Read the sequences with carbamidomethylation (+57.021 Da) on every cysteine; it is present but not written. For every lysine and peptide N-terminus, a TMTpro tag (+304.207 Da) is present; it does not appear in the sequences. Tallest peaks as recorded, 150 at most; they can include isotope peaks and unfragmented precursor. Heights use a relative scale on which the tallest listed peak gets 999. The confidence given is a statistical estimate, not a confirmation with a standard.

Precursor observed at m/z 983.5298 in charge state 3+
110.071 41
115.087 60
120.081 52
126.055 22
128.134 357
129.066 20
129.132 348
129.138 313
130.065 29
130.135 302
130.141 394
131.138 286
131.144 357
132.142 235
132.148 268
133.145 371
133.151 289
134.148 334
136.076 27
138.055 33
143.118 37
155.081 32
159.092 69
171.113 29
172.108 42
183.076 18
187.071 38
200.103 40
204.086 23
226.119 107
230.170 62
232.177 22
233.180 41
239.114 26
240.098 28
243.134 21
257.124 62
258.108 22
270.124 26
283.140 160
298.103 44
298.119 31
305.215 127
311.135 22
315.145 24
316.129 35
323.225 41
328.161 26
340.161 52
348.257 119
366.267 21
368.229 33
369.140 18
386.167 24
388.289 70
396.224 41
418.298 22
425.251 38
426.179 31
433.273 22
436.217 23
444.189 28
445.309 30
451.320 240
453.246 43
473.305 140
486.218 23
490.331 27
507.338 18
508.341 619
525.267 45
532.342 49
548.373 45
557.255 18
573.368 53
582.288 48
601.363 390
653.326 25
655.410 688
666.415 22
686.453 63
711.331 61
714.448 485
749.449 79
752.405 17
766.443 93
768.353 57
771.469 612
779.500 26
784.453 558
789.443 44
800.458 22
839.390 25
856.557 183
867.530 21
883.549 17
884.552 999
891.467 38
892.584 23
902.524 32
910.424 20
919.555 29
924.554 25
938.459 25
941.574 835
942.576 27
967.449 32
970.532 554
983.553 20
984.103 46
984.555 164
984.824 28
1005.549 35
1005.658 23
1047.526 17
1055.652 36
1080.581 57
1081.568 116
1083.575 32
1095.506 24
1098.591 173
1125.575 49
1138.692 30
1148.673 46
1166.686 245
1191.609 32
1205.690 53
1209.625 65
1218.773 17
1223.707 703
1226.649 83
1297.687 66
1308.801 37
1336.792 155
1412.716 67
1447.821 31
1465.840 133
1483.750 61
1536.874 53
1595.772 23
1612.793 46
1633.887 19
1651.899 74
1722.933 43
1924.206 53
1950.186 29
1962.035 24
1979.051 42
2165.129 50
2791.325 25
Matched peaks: 451.320 = y1 +K, 508.341 = y2 +G, 655.410 = y3 +F, 784.453 = y4 +E, 970.532 = y5 +W, 1098.591 = y6 +Q, 1226.649 = y7 +Q, 1297.687 = y8 +A, 1412.716 = y9 +D, 1483.750 = y10 +A, 1612.793 = y11 +E, 473.305 = b2 +PA, 601.363 = b3 +Q, 714.448 = b4 +L, 771.469 = b5 +G, 884.552 = b6 +L, 941.574 = b7 +G, 1166.686 = b9 +PQ, 1223.707 = b10 +G, 1336.792 = b11 +L, 1465.840 = b12 +E, 1536.874 = b13 +A, 1651.899 = b14 +D, 1722.933 = b15 +A, 1979.051 = b17 +QQ, 2165.129 = b18 +W, 490.331 = y2-H2O, 766.443 = y4-H2O, 1080.581 = y6-H2O, 1081.568 = y6-NH3, 1209.625 = y7-NH3, 1595.772 = y11-NH3, 867.530 = b6-NH3, 924.554 = b7-NH3, 1148.673 = b9-H2O, 1205.690 = b10-H2O, 1447.821 = b12-H2O, 1633.887 = b14-H2O, 1962.035 = b17-NH3, 445.309 = a2, 573.368 = a3, 686.453 = a4, 856.557 = a6, 1138.692 = a9, 1308.801 = a11, 143.118 = internal LG-CO, 155.081 = internal GP, 171.113 = internal LG, 172.108 = internal AQ-CO, 187.071 = internal AD, 200.103 = internal AQ, 226.119 = internal PQ, 243.134 = internal LE, 257.124 = internal QQ, 258.108 = internal ADA, 283.140 = internal GPQ, 298.119 = internal WE-H2O, 315.145 = internal QW, 316.129 = internal WE, 328.161 = internal AQQ, 340.161 = internal GPQG, 386.167 = internal ADAQ, 396.224 = internal LGPQ, 426.179 = internal QWE-H2O, 444.189 = internal QWE, 525.267 = internal PQGLE, 120.081 = F immonium, 159.092 = W immonium, 305.215 = tag ion, 128.134 = reporter ion, 129.132 = reporter ion, 129.138 = reporter ion, 130.135 = reporter ion, 130.141 = reporter ion, 131.138 = reporter ion, 131.144 = reporter ion, 132.142 = reporter ion, 132.148 = reporter ion, 133.145 = reporter ion, 133.151 = reporter ion, 134.148 = reporter ion, 942.576 = b7 M+1
Putative peptide: PAQLGLGPQGLEADAQQWEFGK
Confidence: 99%
Monoisotopic mass: 2947.5689 Da | Precursor mass error: -0.5 ppm | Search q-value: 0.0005 | From protein: Tankyrase 1 binding protein 1 (Tnks1bp1, D3ZF26) | Location: 817-838 | Species: Rattus norvegicus | Residues whose order the peaks leave open: P1-A2, P8-Q9

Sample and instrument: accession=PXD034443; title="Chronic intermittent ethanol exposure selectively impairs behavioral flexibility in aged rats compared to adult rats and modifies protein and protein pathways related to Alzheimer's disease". In terms of species, the sample is from Rattus norvegicus. Conditions of this sample: material: hippocampus; time: aged (70 weeks old at start); tmt mix: ethanol gavage and water gavage rats; fraction: 4. The peptides result from digestion with trypsin. Instrument = Q Exactive HF.